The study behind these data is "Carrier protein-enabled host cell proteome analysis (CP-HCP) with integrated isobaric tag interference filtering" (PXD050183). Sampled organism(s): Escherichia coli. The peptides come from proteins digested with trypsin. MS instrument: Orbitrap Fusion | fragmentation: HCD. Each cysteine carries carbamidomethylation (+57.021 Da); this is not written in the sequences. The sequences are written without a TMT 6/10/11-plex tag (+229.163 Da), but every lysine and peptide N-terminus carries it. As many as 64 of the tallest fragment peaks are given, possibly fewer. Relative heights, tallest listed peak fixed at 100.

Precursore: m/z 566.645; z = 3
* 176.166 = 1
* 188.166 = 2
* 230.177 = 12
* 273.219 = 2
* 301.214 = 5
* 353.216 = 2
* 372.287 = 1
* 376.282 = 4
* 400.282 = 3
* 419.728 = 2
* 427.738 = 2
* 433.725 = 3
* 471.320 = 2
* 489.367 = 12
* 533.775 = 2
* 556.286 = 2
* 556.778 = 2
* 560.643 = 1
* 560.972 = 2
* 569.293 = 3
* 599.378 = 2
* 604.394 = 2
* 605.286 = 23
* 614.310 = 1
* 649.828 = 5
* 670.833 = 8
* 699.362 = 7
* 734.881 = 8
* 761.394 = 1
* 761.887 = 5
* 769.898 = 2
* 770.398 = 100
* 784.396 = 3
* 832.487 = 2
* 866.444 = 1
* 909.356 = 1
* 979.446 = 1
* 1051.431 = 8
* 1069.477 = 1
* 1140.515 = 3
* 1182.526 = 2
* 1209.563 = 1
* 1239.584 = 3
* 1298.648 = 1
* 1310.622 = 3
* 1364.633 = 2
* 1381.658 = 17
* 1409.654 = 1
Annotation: no ion series assigned
Assignment: unidentified
Neutral mass: 1696.913 Da